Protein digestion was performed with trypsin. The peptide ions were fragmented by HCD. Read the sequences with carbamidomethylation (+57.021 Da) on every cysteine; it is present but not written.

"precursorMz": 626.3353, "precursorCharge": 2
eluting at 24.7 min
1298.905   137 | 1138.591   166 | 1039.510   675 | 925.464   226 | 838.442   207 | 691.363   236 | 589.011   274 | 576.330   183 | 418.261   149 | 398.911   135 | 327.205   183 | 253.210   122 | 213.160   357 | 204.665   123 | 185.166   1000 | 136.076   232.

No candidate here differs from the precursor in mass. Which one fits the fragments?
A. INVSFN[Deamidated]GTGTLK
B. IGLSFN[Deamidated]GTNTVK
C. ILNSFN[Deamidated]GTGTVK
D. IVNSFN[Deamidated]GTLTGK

D, sequence IVNSFN[Deamidated]GTLTGK.

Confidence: confident
Annotated peaks: a2 at 185.166, b2 at 213.160, b3 at 327.205, y4 at 418.261, y6 at 576.330, y7 at 691.363, y8 at 838.442, y9 at 925.464, y10 at 1039.510, y11 at 1138.591